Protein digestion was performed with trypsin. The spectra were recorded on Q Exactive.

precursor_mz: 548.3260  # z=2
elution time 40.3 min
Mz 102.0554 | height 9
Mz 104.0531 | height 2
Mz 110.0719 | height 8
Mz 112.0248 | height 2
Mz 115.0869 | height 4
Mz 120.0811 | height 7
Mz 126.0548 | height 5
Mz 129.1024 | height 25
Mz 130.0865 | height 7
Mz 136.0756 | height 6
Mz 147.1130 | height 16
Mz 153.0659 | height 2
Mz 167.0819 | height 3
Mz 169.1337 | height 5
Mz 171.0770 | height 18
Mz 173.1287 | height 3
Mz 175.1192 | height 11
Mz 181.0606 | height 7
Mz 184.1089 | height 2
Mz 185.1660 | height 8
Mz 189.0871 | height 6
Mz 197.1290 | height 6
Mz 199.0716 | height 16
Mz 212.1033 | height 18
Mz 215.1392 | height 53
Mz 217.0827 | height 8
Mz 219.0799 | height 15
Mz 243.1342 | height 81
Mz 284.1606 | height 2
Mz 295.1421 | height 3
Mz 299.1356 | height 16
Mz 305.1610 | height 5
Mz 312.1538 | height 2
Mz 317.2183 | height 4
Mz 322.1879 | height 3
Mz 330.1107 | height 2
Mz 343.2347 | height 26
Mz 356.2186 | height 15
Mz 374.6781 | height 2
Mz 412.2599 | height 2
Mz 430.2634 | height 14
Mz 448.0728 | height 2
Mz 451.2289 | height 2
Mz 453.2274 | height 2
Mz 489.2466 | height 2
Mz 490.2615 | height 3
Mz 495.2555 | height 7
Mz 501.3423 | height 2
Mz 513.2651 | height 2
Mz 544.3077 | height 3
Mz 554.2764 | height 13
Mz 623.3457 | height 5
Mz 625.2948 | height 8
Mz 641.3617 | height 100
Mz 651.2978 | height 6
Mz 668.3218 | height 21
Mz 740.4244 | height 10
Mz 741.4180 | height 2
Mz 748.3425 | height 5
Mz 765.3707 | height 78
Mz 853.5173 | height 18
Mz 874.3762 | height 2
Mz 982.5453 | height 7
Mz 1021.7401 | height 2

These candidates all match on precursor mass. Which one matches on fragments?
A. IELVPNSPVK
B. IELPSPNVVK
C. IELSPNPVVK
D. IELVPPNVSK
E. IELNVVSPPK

The answer is A, IELVPNSPVK.

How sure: 99%
Interpreted peaks: imm(E) at 102.06; y_1-H2O at 129.10; y_1-NH3 at 130.09; y_1 at 147.11; int(VP-CO) at 169.13; int(PN-CO) at 184.11; int(VP) at 197.13; int(PN) at 212.10; a_2 at 215.14; b_2 at 243.13; int(SPV) at 284.16; int(PNS) at 299.14; y_3 at 343.23; b_3 at 356.22; y_4-H2O at 412.26; y_4 at 430.26; int(PNSPV) at 495.26; y_5 at 544.31; y_6-H2O at 623.35; y_6 at 641.36; y_7 at 740.42; y_8 at 853.52; y_9 at 982.55
Likely co-fragmented peptide: ESLPNTMFR/2 at m/z 547.77, with y_1 at 175.12; b_2 at 217.08; y_2 at 322.19; y_3 at 453.23; y_4 at 554.28; y_5 at 668.32; y_6 at 765.37